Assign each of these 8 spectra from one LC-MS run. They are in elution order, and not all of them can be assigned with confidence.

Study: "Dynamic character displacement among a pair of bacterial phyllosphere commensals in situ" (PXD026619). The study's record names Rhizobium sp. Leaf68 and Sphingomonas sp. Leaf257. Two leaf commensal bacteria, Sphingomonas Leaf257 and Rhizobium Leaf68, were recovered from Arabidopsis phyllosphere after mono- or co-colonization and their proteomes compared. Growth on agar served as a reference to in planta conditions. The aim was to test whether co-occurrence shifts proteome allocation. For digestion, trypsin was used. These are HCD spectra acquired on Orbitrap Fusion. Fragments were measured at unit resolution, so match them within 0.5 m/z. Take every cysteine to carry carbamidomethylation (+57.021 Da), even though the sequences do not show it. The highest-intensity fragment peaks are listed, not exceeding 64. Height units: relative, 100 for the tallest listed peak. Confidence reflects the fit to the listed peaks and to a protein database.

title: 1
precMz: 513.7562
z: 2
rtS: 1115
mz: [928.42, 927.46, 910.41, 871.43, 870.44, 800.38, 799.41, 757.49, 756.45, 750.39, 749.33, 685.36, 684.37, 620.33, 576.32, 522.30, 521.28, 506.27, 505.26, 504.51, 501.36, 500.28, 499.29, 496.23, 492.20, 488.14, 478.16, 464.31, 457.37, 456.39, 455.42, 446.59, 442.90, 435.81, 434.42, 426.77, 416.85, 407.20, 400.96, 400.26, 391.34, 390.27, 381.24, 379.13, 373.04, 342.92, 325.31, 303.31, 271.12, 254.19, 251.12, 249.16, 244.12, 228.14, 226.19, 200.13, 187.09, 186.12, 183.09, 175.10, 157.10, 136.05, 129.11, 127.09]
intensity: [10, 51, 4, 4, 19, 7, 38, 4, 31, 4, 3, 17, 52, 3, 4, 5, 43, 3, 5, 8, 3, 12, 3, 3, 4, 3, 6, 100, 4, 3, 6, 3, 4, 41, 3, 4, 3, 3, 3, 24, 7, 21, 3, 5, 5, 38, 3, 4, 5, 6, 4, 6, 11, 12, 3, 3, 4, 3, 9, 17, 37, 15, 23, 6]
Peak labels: 175.10 y1+; 303.31 y2+; 390.27 y3+; 521.28 y4+; 684.37 y5+; 342.92 y5++; 799.41 y6+; 400.26 y6++; 870.44 y7+; 435.81 y7++; 927.46 y8+; 464.31 y8++; 157.10 b2+; 228.14 b3+; 506.27 b5+; 910.41 y8-NH3+; 488.14 b5-H2O+; 129.11 a2+; 200.13 a3+; 136.05 imm(Y); 391.34 y3+ iso1; 522.30 y4+ iso1; 685.36 y5+ iso1; 800.38 y6+ iso1; 871.43 y7+ iso1; 928.42 y8+ iso1
Leading candidate: VGADYMSKR (confidence 0.99)

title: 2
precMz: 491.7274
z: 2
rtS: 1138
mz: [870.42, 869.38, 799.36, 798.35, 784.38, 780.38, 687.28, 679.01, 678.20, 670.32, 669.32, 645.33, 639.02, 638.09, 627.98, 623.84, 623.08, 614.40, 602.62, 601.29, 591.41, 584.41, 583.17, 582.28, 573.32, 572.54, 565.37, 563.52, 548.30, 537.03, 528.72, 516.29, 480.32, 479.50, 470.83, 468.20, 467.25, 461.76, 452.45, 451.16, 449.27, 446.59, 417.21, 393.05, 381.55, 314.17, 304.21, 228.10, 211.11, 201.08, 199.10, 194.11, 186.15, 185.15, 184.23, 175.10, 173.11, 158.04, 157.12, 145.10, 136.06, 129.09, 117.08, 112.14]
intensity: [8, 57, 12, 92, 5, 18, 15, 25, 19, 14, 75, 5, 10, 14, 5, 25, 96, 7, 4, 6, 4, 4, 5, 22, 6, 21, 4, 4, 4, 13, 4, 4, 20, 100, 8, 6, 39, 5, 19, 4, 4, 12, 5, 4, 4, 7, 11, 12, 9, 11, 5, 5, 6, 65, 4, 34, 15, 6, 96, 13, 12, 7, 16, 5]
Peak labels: 175.10 y1+; 304.21 y2+; 467.25 y3+; 582.28 y4+; 669.32 y5+; 798.35 y6+; 869.38 y7+; 185.15 b2+; 314.17 b3+; 516.29 b5+; 449.27 y3-H2O+; 157.12 a2+; 780.38 y6-H2O+ or a7+; 136.06 imm(Y); 468.20 y3+ iso1; 583.17 y4+ iso1; 670.32 y5+ iso1; 799.36 y6+ iso1; 870.42 y7+ iso1
Leading candidate: LAESDYER (confidence 0.99)

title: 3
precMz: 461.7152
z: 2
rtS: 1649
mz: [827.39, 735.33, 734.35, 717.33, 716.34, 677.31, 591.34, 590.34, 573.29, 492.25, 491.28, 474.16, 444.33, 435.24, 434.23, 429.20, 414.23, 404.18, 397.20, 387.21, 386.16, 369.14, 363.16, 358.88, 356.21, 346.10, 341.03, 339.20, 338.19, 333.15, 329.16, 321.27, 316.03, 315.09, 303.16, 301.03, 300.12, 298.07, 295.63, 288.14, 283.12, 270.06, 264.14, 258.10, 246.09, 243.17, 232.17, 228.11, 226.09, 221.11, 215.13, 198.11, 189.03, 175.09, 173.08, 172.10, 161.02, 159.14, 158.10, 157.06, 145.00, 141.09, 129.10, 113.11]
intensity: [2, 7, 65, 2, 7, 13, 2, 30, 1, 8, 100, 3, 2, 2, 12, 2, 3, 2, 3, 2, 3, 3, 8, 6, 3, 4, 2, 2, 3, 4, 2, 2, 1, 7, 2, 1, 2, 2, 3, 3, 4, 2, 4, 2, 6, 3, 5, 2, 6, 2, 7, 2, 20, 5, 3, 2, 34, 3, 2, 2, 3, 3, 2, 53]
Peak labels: 175.09 y1+; 232.17 y2+; 363.16 y3+; 434.23 y4+; 491.28 y5+; 590.34 y6+; 295.63 y6++; 677.31 y7+; 734.35 y8+; 189.03 b2+; 246.09 b3+; 333.15 b4+; 215.13 y2-NH3+; 346.10 y3-NH3+; 474.16 y5-NH3+; 716.34 y8-H2O+; 315.09 b4-H2O+; 414.23 b5-H2O+; 161.02 a2+; 435.24 y4+ iso1; 492.25 y5+ iso1; 591.34 y6+ iso1; 735.33 y8+ iso1
Leading candidate: GMGSVGAMGR (confidence 0.99)

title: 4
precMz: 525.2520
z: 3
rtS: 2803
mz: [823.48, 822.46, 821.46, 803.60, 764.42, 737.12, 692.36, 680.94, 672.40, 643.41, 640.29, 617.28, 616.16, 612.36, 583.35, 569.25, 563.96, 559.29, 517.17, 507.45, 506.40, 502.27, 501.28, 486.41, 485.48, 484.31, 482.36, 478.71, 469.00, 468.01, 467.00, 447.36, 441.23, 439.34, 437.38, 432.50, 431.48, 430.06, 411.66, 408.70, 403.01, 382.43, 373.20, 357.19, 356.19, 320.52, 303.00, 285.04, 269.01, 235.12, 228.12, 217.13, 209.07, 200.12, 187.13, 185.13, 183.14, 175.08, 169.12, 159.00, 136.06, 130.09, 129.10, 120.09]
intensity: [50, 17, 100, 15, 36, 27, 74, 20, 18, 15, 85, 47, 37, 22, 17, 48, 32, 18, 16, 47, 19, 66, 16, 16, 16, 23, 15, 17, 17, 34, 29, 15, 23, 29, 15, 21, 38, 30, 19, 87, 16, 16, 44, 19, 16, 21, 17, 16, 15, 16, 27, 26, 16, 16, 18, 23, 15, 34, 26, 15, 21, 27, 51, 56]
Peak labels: 175.08 y1+; 373.20 y3+; 187.13 y3++; 502.27 y4+; 617.28 y5+; 764.42 y6+; 821.46 y7+; 411.66 y7++; 468.01 y8++; 269.01 b2+; 441.23 b4+; 569.25 b5+; 640.29 b6+; 356.19 y3-NH3+; 120.09 imm(F); 822.46 y7+ iso1
Leading candidate: HMTAQALGFDEPTR (confidence 0.99)

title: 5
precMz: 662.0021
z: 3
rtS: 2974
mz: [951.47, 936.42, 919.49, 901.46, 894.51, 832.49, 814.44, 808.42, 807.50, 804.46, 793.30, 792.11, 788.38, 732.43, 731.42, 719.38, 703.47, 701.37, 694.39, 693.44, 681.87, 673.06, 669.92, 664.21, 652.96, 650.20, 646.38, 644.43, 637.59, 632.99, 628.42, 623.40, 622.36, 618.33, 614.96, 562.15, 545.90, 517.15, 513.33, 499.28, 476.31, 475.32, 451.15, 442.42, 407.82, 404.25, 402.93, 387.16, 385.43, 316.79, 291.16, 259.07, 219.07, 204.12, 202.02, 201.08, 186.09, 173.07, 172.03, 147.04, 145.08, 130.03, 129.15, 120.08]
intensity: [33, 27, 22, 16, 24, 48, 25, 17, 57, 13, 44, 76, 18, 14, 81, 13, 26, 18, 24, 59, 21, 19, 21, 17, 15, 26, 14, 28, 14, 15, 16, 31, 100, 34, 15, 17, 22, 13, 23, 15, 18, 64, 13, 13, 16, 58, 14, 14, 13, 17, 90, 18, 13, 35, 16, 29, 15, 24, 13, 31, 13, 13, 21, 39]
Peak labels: 147.04 y1+; 204.12 y2+; 291.16 y3+; 404.25 y4+; 475.32 y5+; 622.36 y6+; 693.44 y7+; 807.50 y8+; 894.51 y9+; 951.47 y10+; 513.33 b4+; 731.42 b6+; 832.49 b7+; 545.90 b10++; 646.38 b12++; 681.87 b13++; 129.15 y1-H2O+; 186.09 y2-H2O+; 814.44 b7-H2O+; 901.46 b8-H2O+; 804.46 a7+; 919.49 b8+ or b18++; 120.08 imm(F); 623.40 y6+ iso1; 694.39 y7+ iso1; 732.43 b6+ iso1; 808.42 y8+ iso1
Leading candidate: INREFATSNGSNAFALSGK (confidence 0.50); else INREFATSNGSNAFAISGK (confidence 0.50)

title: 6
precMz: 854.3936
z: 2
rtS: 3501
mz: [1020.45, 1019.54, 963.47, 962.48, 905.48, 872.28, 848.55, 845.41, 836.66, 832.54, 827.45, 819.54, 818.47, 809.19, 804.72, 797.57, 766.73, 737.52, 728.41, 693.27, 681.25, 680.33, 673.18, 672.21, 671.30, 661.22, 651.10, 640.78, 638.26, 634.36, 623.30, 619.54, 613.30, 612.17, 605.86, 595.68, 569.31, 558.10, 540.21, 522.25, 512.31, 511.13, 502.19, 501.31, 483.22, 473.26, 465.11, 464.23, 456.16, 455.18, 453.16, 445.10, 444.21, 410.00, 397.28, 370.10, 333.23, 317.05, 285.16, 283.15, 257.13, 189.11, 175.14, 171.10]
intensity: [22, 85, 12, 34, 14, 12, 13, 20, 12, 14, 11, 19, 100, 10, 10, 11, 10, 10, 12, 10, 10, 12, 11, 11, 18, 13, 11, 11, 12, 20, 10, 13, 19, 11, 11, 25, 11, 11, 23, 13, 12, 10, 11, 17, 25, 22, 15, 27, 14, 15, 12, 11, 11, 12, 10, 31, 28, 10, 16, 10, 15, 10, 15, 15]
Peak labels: 175.14 y1+; 333.23 y3+; 464.23 y4+; 634.36 y6+; 818.47 y8+; 905.48 y9+; 962.48 y10+; 1019.54 y11+; 501.31 b6+; 370.10 b5-H2O+; 483.22 b6-H2O+; 540.21 b7-H2O+; 671.30 b8-H2O+; 728.41 b9-H2O+; 189.11 a2+; 473.26 a6+; 845.41 parent-H2O++; 819.54 y8+ iso1; 963.47 y10+ iso1; 1020.45 y11+ iso1
Leading candidate: SEGGGLGMGGSPSGLMSAR (confidence 0.99)

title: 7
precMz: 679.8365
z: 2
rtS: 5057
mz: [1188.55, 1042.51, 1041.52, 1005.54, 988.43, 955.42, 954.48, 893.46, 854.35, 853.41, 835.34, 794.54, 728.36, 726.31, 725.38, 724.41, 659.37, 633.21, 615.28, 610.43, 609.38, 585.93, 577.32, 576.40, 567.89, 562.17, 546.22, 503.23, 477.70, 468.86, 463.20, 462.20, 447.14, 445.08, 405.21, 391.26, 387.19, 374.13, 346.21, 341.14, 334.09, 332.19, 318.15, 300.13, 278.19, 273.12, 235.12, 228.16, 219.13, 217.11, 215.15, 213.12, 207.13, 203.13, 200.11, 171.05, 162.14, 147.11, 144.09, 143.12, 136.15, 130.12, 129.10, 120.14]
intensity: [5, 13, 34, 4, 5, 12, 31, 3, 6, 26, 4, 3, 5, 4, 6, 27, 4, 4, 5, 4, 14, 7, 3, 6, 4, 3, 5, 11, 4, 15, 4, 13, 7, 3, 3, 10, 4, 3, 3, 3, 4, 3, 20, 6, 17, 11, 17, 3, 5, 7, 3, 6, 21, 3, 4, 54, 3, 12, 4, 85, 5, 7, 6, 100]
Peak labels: 147.11 y1+; 278.19 y2+; 391.26 y3+; 462.20 y4+; 609.38 y5+; 724.41 y6+; 853.41 y7+; 954.48 y8+; 477.70 y8++; 1041.52 y9+; 1188.55 y10+; 171.05 b2+; 318.15 b3+; 405.21 b4+; 129.10 y1-H2O+; 130.12 y1-NH3+; 835.34 y7-H2O+; 468.86 y8-H2O++; 300.13 b3-H2O+; 387.19 b4-H2O+; 143.12 a2+; 120.14 imm(F); 463.20 y4+ iso1; 610.43 y5+ iso1; 725.38 y6+ iso1; 854.35 y7+ iso1; 955.42 y8+ iso1; 1042.51 y9+ iso1
Leading candidate: AVFSTEDFALMK (confidence 0.99)

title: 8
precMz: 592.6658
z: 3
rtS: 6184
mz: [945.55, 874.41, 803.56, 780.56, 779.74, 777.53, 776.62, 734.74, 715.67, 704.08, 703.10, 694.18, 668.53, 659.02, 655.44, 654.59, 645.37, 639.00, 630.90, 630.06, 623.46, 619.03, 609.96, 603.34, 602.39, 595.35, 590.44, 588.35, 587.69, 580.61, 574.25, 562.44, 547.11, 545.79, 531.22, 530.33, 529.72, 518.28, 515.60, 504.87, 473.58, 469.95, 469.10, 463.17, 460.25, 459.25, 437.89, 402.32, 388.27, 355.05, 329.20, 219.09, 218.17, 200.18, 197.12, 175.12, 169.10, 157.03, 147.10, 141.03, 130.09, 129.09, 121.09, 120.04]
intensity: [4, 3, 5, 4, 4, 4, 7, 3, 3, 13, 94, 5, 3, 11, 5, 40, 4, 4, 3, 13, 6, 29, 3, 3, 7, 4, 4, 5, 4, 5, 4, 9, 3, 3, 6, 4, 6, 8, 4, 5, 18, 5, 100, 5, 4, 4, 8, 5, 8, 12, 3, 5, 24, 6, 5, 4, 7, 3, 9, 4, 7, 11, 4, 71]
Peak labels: 147.10 y1+; 218.17 y2+; 460.25 y4+; 531.22 y5+; 602.39 y6+; 504.87 y9++; 562.44 y10++; 619.03 y11++; 654.59 y12++; 703.10 y13++; 776.62 y14++; 518.28 y14+++; 623.46 b11++; 659.02 b12++; 129.09 y1-H2O+; 329.20 y3-H2O+; 355.05 b3-NH3+; 197.12 a2+; 469.10 b4+ or y13+++; 120.04 imm(F); 603.34 y6+ iso1
Leading candidate: [Gln->pyro-Glu]-QLFPALDRLHAALEAK (confidence 0.99)